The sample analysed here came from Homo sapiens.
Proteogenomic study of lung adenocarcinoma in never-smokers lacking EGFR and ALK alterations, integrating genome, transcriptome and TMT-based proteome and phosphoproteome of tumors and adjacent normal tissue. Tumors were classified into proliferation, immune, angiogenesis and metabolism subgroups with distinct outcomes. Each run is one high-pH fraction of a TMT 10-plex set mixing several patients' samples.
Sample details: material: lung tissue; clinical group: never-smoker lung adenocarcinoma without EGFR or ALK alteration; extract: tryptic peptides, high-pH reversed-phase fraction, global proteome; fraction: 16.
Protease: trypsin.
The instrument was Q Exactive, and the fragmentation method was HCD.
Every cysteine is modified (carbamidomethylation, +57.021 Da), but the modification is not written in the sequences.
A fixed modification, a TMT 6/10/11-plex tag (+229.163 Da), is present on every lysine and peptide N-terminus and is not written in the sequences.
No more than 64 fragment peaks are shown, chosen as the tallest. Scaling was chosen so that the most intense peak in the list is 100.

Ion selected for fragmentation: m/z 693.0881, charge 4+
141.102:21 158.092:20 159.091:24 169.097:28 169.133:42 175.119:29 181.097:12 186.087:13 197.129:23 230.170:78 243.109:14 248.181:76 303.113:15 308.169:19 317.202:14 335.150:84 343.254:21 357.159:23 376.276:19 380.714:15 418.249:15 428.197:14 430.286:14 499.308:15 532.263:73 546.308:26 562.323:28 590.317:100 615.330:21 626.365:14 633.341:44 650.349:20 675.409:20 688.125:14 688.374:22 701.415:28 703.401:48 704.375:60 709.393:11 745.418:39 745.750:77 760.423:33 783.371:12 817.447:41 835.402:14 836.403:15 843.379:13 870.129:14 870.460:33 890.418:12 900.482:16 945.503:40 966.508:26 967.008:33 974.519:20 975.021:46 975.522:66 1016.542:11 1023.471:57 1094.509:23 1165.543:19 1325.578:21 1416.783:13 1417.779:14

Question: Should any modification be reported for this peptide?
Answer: Yes, namely oxidation on M17.

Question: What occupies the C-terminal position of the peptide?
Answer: Arginine, written R.

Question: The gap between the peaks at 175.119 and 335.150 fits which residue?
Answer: The observed gap, 160.031, agrees with the residue mass of cysteine (C) with carbamidomethylation, 160.031.

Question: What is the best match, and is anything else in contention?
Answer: LSCIGGQAPAPVCAAPM(ox)VFFDCR [0.99]

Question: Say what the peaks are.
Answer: 158.092: y1-NH3 | 175.119: y1 | 230.170: intact tag | 243.109: internal GGQ | 303.113: internal CAA | 335.150: y2 | 343.254: b1 | 357.159: internal PVC | 428.197: internal APVC | 430.286: b2 | 562.323: a3 | 590.317: b3 | 675.409: a4 | 703.401: b4 | 760.423: b5 | 817.447: b6 | 843.379: y6 | 945.503: b7 | 1016.542: b8 | 1023.471: y8-CH4SO | 1094.509: y9-CH4SO | 1165.543: y10-CH4SO | 1325.578: y11-CH4SO

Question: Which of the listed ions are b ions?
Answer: b1, b2, b3, b4, b5, b6, b7 and b8.

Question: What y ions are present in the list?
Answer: y1, y2 and y6.

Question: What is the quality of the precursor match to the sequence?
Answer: The m/z calculates to 693.0850, so the error is +4.4 ppm.